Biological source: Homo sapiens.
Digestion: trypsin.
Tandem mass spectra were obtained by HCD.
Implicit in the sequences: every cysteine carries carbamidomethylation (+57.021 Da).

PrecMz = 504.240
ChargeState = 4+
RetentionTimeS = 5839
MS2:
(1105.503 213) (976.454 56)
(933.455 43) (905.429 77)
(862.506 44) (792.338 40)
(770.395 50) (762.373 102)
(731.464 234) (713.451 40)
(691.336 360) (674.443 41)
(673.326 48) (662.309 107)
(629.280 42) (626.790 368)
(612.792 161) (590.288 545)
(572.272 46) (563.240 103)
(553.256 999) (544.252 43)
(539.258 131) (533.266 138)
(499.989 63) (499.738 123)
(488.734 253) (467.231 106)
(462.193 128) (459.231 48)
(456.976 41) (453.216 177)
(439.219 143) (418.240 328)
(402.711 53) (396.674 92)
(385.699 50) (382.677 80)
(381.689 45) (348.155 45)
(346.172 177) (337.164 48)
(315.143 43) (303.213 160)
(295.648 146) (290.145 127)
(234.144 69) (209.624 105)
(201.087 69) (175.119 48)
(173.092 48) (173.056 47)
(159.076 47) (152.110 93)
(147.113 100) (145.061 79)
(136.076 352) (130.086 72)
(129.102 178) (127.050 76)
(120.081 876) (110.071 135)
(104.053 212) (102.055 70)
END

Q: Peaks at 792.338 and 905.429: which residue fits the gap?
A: The gap comes to 113.091. The residue that fits is leucine or isoleucine (L/I), residue mass 113.084.

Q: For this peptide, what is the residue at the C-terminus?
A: Lysine (K)

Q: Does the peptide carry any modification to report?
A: Yes, modified as follows: deamidation on N14.

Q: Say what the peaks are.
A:
- 147.113: y1 +K
- 303.213: y2 +R
- 152.110: y2^2+
- 418.240: y3 +D
- 209.624: y3^2+
- 533.266: y4 +N[Deamidated]
- 590.288: y5 +G
- 295.648: y5^2+
- 691.336: y6 +T
- 346.172: y6^2+
- 762.373: y7 +A
- 381.689: y7^2+
- 173.056: b2 +GD
- 629.280: b5 +YHR
- 315.143: b5^2+
- 792.338: b6 +Y
- 396.674: b6^2+
- 905.429: b7 +L
- 453.216: b7^2+
- 976.454: b8 +A
- 488.734: b8^2+
- 1105.503: b9 +E
- 553.256: b9^2+
- 626.790: b10^2+ +F
- 662.309: b11^2+ +A
- 129.102: y1-18
- 130.086: y1-17
- 572.272: y5-18
- 673.326: y6-18
- 337.164: y6-18^2+
- 544.252: b9-18^2+
- 145.061: a2
- 499.738: precursor-18^4+
- 159.076: int. TG
- 173.092: int. AT
- 201.087: int. AE
- 348.155: int. AEF
- 102.055: immonium E
- 110.071: immonium H
- 120.081: immonium F
- 136.076: immonium Y
- 499.989: precursor-18^4+ 13C

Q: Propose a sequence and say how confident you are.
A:
1. GDYHRYLAEFATGN[Deamidated]DRK (high)

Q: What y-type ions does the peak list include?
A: y1, y2, y3, y4, y5, y6 and y7.

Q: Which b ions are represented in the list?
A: b2, b5, b6, b7, b8, b9, b10 and b11.

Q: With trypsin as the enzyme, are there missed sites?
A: 2 missed, following R5 and R16.